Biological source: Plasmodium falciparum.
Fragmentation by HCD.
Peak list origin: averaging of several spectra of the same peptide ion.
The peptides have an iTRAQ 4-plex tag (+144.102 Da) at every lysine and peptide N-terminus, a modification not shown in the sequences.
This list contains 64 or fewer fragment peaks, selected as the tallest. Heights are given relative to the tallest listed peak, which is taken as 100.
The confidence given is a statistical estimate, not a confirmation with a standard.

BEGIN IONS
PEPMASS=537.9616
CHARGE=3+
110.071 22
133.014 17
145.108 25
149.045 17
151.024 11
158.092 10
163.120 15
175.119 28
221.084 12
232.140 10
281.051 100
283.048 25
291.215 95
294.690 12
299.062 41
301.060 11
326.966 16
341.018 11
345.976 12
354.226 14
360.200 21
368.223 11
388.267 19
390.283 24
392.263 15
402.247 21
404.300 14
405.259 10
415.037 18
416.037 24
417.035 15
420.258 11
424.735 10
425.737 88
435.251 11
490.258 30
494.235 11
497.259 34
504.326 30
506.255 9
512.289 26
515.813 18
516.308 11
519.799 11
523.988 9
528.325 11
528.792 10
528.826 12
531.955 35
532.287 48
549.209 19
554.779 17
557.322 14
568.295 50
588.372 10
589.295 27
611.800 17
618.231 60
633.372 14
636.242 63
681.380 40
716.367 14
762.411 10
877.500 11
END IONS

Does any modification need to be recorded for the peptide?
None.

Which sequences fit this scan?
KGNFDEENVK, 99%

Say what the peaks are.
145.11 (whole tag); 291.22 (y1); 294.69 (b3²⁺); 368.22 (b4²⁺); 390.28 (y2); 425.74 (b5²⁺); 490.26 (b6²⁺); 504.33 (y3); 531.96 (precursor-H2O³⁺); 532.29 (precursor-NH3³⁺); 554.78 (b7²⁺); 588.37 (b3); 611.80 (b8²⁺); 633.37 (y4); 762.41 (y5)

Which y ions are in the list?
y1, y2, y3, y4 and y5.

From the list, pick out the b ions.
b3, b4, b5, b6, b7 and b8.

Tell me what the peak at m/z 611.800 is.
m/z 611.800 is b8²⁺: the first 8 residues (KGNFDEEN), charge 2+.